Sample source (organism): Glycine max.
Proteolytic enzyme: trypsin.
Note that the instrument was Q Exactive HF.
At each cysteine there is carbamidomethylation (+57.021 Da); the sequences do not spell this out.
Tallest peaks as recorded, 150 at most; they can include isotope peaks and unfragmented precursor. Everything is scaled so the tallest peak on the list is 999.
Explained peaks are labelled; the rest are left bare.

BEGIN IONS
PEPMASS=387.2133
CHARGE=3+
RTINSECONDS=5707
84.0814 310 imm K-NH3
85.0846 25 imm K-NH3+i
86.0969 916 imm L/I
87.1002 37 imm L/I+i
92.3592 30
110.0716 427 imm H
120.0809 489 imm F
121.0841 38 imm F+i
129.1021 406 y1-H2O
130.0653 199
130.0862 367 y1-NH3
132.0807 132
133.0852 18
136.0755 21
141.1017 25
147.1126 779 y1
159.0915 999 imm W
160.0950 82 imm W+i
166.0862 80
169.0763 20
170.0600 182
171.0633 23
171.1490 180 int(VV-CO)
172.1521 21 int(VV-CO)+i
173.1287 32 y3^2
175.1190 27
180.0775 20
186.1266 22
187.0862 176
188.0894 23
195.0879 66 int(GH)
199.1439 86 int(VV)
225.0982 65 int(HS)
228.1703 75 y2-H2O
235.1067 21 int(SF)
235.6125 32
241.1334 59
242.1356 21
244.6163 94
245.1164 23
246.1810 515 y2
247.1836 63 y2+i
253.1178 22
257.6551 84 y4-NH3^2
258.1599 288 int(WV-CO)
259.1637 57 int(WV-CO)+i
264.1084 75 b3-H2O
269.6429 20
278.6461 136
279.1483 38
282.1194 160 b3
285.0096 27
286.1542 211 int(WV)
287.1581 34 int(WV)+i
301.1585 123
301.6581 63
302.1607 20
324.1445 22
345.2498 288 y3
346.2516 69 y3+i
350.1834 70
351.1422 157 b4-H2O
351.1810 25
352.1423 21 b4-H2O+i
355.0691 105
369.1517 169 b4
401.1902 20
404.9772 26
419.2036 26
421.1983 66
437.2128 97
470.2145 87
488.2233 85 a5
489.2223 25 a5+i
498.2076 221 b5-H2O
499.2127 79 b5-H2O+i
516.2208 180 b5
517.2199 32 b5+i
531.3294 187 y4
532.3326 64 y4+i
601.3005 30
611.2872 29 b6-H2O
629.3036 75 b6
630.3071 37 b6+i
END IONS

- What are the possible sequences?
  SGHSFLWVVK (confident, 99%)

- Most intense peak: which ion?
  Peak m/z 159.0915 -> imm W: the immonium ion of tryptophan.